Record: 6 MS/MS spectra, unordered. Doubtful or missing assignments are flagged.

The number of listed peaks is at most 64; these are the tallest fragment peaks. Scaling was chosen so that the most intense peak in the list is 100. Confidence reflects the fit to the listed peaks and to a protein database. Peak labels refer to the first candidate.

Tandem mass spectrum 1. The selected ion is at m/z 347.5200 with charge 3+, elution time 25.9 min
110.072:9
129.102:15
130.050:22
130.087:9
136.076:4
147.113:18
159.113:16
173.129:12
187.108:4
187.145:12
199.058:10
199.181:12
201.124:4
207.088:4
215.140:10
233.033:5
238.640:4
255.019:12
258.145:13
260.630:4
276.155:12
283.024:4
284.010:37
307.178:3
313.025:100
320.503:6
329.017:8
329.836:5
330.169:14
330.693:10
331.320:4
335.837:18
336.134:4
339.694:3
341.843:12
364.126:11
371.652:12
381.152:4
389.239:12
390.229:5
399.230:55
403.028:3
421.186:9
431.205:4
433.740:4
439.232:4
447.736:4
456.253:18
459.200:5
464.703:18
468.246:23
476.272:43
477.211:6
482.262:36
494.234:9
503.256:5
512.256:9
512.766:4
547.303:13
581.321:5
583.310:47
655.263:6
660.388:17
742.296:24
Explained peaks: 147.113 = y_1 | 276.155 = y_2 | 389.239 = y_3 | 476.272 = y_4 | 238.640 = y_4++ | 547.303 = y_5 | 660.388 = y_6 | 399.230 = y_7++ | 381.152 = b_3 | 494.234 = b_4 | 129.102 = y_1-H2O | 130.087 = y_1-NH3 | 258.145 = y_2-H2O | 390.229 = y_7-H2O++ | 447.736 = y_8-H2O++ | 364.126 = b_3-NH3 | 477.211 = b_4-NH3 | 341.843 = p-NH3+++ | 110.072 = immonium H
First choice: QN[Deamidated]HLASLEK (60%); or Q[Deamidated]NHLASLEK (25%)
Positional isomers that this scan does not fully resolve.
Species: Homo sapiens

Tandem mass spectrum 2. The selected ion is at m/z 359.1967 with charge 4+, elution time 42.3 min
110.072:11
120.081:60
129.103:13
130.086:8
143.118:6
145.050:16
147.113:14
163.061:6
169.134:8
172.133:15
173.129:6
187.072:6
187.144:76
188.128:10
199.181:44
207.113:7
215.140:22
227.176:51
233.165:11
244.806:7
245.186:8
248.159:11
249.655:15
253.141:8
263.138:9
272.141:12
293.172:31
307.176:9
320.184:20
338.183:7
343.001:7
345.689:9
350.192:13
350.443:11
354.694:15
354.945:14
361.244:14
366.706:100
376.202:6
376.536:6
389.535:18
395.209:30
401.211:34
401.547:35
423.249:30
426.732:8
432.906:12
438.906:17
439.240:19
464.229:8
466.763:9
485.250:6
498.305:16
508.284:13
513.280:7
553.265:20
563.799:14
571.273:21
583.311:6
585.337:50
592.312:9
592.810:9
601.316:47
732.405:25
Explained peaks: 147.113 = y_1 | 248.159 = y_2 | 361.244 = y_3 | 498.305 = y_4 | 249.655 = y_4++ | 585.337 = y_5 | 293.172 = y_5++ | 732.405 = y_6 | 366.706 = y_6++ | 244.806 = y_6+++ | 423.249 = y_7++ | 466.763 = y_8++ | 215.140 = b_2 | 129.103 = y_1-H2O | 130.086 = y_1-NH3 | 508.284 = y_9-H2O++ | 601.316 = y_11-H2O++ | 571.273 = b_6-H2O | 187.144 = a_2 | 354.694 = p-H2O++++ | 187.072 = internal GE | 338.183 = internal SHL | 485.250 = internal LFSH | 110.072 = immonium H | 120.081 = immonium F | 354.945 = p-H2O++++ isotope
First choice: TLGETSLFSHLTK (99%)
Molecular formula: C64H104N16O21 | Share of listed intensity explained: 54% | Species: Homo sapiens

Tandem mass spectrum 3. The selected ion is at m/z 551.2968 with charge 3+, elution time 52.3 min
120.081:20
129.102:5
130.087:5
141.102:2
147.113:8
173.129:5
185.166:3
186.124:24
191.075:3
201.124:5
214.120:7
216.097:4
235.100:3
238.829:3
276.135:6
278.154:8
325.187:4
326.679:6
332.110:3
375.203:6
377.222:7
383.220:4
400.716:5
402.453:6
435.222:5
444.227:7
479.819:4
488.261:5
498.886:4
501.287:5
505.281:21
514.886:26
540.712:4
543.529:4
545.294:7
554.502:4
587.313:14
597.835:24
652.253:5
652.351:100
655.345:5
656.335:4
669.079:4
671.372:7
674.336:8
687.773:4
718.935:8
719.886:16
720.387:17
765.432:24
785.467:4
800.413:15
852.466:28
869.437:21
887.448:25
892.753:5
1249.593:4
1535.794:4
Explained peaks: 147.113 = y_1 | 278.154 = y_2 | 377.222 = y_3 | 505.281 = y_4 | 652.351 = y_5 | 326.679 = y_5++ | 765.432 = y_6 | 383.220 = y_6++ | 852.466 = y_7 | 719.886 = y_12++ | 214.120 = b_2 | 671.372 = b_6 | 800.413 = b_7 | 400.716 = b_7++ | 887.448 = b_8 | 444.227 = b_8++ | 129.102 = y_1-H2O | 130.087 = y_1-NH3 | 325.187 = b_3-NH3 | 869.437 = b_8-H2O | 435.222 = b_8-H2O++ | 186.124 = a_2 | 545.294 = p-H2O+++ | 173.129 = internal SL-CO | 201.124 = internal SL | 276.135 = internal FQ | 332.110 = internal DES | 375.203 = internal FQV | 120.081 = immonium F | 720.387 = y_12++ isotope
First choice: NVKITDESLFQVMK (99%)
Molecular formula: C73H122N18O23S | Share of listed intensity explained: 71% | Species: Homo sapiens

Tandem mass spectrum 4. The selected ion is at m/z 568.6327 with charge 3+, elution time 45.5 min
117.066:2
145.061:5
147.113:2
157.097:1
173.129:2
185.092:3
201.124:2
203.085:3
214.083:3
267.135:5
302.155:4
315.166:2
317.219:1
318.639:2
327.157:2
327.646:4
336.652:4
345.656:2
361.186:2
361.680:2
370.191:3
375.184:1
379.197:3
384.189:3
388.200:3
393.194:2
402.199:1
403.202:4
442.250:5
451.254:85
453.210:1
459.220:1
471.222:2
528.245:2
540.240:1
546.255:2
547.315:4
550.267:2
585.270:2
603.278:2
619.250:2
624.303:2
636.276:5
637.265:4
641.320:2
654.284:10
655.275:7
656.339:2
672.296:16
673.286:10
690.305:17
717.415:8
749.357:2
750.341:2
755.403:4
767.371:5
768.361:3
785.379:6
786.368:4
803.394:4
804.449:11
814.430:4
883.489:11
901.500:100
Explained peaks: 147.113 = y_1 | 317.219 = y_3 | 547.315 = y_5 | 717.415 = y_7 | 804.449 = y_8 | 901.500 = y_9 | 451.254 = y_9++ | 145.061 = b_2 | 603.278 = b_7 | 690.305 = b_8 | 803.394 = b_9 | 883.489 = y_9-H2O | 442.250 = y_9-H2O++ | 214.083 = b_3-H2O | 471.222 = b_6-H2O | 672.296 = b_8-H2O | 673.286 = b_8-NH3 | 785.379 = b_9-H2O | 786.368 = b_9-NH3 | 117.066 = a_2 | 157.097 = internal PS-CO | 173.129 = internal SL-CO | 185.092 = internal PS | 201.124 = internal SL | 315.166 = internal SLN | 402.199 = internal SLNS
First choice: GSSGSLNSIPSGLTEAVK (98%)
Molecular formula: C71H122N20O28 | Share of listed intensity explained: 73% | Species: Homo sapiens

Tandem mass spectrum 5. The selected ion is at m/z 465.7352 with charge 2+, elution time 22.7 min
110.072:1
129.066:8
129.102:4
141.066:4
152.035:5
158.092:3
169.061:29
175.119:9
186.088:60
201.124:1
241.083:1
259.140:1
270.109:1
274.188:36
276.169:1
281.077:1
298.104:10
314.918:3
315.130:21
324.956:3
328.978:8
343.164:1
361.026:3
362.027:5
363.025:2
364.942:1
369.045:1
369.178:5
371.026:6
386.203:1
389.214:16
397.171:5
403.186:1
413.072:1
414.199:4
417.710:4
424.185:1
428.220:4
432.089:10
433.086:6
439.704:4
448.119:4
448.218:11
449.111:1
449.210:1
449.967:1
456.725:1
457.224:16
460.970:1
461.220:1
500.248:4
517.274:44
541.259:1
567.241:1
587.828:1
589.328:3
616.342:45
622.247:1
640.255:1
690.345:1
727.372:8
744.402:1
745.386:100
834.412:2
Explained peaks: 175.119 = y_1 | 274.188 = y_2 | 389.214 = y_3 | 517.274 = y_4 | 259.140 = y_4++ | 616.342 = y_5 | 745.386 = y_6 | 186.088 = b_2 | 315.130 = b_3 | 414.199 = b_4 | 500.248 = y_4-NH3 | 727.372 = y_6-H2O | 428.220 = y_7-H2O++ | 169.061 = b_2-NH3 | 298.104 = b_3-NH3 | 397.171 = b_4-NH3 | 640.255 = b_6-NH3 | 158.092 = a_2 | 386.203 = a_4 | 457.224 = p-NH3++ | 343.164 = internal VQD
First choice: GQQ[Deamidated]VQDVR (99%)
Molecular formula: C37H63N13O15 | Share of listed intensity explained: 77% | Species: Homo sapiens

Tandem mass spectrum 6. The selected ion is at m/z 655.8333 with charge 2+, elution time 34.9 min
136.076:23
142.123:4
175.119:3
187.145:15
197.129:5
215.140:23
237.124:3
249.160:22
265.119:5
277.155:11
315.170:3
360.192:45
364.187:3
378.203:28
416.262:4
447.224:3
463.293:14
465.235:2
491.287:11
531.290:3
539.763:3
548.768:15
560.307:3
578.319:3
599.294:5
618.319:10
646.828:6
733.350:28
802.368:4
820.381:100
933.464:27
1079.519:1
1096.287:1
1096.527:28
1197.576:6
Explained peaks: 175.119 = y_1 | 416.262 = y_3 | 531.290 = y_4 | 618.319 = y_5 | 733.350 = y_6 | 820.381 = y_7 | 933.464 = y_8 | 1096.527 = y_9 | 548.768 = y_9++ | 1197.576 = y_10 | 599.294 = y_10++ | 215.140 = b_2 | 378.203 = b_3 | 491.287 = b_4 | 578.319 = b_5 | 802.368 = y_7-H2O | 539.763 = y_9-H2O++ | 197.129 = b_2-H2O | 360.192 = b_3-H2O | 560.307 = b_5-H2O | 187.145 = a_2 | 463.293 = a_4 | 646.828 = p-H2O++ | 237.124 = internal TY-CO | 249.160 = internal YI-CO | 265.119 = internal TY | 277.155 = internal YI | 364.187 = internal YIS | 465.235 = internal TYIS | 136.076 = immonium Y
First choice: ITYISN[Deamidated]SDLQR (99%)
Molecular formula: C56H91N15O21 | Share of listed intensity explained: 98% | Species: Homo sapiens

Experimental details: Organism of origin: Homo sapiens. The digest was prepared with trypsin. Ions fragmented via HCD.